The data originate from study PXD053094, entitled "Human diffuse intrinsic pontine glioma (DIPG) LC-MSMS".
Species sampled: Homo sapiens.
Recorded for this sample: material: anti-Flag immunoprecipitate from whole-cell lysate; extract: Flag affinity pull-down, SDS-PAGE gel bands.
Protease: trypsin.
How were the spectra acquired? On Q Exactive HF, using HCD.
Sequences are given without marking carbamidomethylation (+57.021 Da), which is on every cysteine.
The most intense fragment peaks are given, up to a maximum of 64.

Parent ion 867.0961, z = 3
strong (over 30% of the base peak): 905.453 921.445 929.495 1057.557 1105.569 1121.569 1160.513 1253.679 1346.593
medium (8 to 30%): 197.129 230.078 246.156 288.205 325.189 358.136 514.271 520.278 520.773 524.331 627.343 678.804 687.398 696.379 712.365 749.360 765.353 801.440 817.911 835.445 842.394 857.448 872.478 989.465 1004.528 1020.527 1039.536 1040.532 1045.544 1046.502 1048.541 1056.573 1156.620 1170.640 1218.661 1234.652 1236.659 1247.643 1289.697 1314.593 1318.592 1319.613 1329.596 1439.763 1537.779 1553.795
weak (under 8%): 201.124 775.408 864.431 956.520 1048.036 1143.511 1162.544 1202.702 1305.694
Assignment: NDQFGLSHFNWPVQGANYHVLR
How sure: very high, 99%
Elemental formula: C119H167N35O32 | Theoretical neutral mass: 2598.2516 Da | Share of listed intensity explained: 56% | Bond coverage: 14 of 21 | From protein: Uncharacterized protein C15orf61 (C15orf61, A6NNL5) | Residues: 60-81 | Taxon: Homo sapiens | Residues whose order the peaks leave open: N1-D2, G5-F9, H19-V20, L21-R22
Assignments: {"288.21": "y2", "524.33": "y4", "687.40": "y5", "801.44": "y6", "872.48": "y7", "929.50": "y8", "1057.56": "y9", "1156.62": "y10", "1253.68": "y11", "627.34": "y11++", "1439.76": "y12", "1553.80": "y13", "1048.04": "y18++", "1121.57": "y19++", "230.08": "b2", "358.14": "b3", "1160.51": "b10", "1346.59": "b11", "1040.53": "y9-NH3", "520.77": "y9-NH3++", "1236.66": "y11-NH3", "1318.59": "a11", "197.13": "int(PV)", "201.12": "int(LS)", "325.19": "int(PVQ)", "1048.54": "y18++ M+1"}